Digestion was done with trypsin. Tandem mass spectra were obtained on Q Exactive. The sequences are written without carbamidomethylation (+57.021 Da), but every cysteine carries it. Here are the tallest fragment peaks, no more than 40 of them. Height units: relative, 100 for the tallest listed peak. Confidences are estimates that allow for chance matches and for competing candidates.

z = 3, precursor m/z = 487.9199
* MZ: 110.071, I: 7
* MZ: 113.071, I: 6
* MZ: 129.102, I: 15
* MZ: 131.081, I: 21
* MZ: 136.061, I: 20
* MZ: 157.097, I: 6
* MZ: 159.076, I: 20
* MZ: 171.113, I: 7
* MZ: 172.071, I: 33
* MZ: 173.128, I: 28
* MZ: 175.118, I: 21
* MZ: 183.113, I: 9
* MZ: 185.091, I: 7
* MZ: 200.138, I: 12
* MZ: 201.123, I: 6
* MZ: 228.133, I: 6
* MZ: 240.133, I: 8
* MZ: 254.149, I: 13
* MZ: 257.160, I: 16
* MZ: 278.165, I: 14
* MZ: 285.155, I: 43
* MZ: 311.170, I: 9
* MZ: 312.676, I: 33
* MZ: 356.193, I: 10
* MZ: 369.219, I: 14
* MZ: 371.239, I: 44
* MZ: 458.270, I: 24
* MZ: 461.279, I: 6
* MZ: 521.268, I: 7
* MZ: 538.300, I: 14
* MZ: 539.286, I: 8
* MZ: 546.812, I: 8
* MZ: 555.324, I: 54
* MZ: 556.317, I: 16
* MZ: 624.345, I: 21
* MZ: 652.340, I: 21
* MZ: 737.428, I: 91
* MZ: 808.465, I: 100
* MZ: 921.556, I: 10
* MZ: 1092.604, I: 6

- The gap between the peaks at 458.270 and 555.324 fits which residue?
  The gap comes to 97.054. The residue that fits is proline (P), residue mass 97.053.

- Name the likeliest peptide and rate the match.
  ASIGNIALS(+79.97)PSPVR
P(correct): 0.99
Also possible: none

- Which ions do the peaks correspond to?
  175.118 (y1+) | 371.239 (y3+) | 458.270 (y4+) | 555.324 (y5+) | 278.165 (y5++) | 652.340 (y12++) | 159.076 (b2+) | 257.160 (y2-NH3+) | 624.345 (y6-H3PO4+) | 312.676 (y6-H3PO4++) | 737.428 (y7-H3PO4+) | 369.219 (y7-H3PO4++) | 808.465 (y8-H3PO4+) | 921.556 (y9-H3PO4+) | 461.279 (y9-H3PO4++) | 1092.604 (y11-H3PO4+) | 546.812 (y11-H3PO4++) | 254.149 (b3-H2O+) | 311.170 (b4-H2O+) | 538.300 (b6-H2O+) | 539.286 (b6-NH3+) | 131.081 (a2+) | 157.097 (internal PS-CO) | 171.113 (internal IG) | 172.071 (internal GN) | 173.128 (internal SI-CO) | 183.113 (internal SI-H2O) | 185.091 (internal PS) | 200.138 (internal NI-CO) | 201.123 (internal SI) | 228.133 (internal NI) | 285.155 (internal IGN) | 356.193 (internal GNIA)

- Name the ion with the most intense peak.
  That's y8-H3PO4+ at m/z 808.465, in other words the last 8 residues (ALSPSPVR), charge 1+ after loss of phosphoric acid.

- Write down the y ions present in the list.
  y1, y3, y4, y5 and y12.

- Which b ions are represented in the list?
  b2.

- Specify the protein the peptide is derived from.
  SH3-containing GRB2-like protein 3-interacting protein 1 (Sgip1, P0DJJ3, Rattus norvegicus), residues 141 to 154; it is shared, with other genes numbering 1.